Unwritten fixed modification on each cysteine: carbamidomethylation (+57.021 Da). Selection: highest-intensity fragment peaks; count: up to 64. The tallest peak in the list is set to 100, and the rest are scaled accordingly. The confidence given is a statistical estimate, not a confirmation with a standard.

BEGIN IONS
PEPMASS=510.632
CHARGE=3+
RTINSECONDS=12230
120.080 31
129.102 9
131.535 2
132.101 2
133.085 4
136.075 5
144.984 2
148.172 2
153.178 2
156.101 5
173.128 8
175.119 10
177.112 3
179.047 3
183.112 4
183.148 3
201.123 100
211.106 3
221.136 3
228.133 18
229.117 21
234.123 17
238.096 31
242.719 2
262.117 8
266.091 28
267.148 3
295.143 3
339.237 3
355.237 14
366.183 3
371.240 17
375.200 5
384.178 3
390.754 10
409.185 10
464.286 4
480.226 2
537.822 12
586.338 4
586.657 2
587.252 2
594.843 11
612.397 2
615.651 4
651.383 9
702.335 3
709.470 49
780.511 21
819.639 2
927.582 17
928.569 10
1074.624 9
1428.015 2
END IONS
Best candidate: DIINFFAPLKPVR
ID confidence: almost certain
Molecular formula: C74H116N18O17
Calculated mass: 1528.8766 Da
Bond coverage: 8 of 12
Species: Homo sapiens
Measured neutral mass: 1528.874 Da
Fragment matches: 120.080 -> imm(F) | 175.119 -> y1 | 201.123 -> a2 | 211.106 -> b2-H2O | 228.133 -> internal-IN | 229.117 -> b2 | 234.123 -> internal-NF-CO | 262.117 -> internal-NF | 267.148 -> internal-FF-CO | 295.143 -> internal-FF | 339.237 -> internal-PLK | 355.237 -> y6++ | 371.240 -> y3 | 375.200 -> internal-INF | 390.754 -> y7++ | 409.185 -> internal-NFF | 464.286 -> y8++ | 537.822 -> y9++ | 586.338 -> y10-NH3++ | 594.843 -> y10++ | 651.383 -> y11++ | 709.470 -> y6 | 780.511 -> y7 | 927.582 -> y8 | 1074.624 -> y9

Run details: Derived from Homo sapiens. Peptide fragmentation: HCD.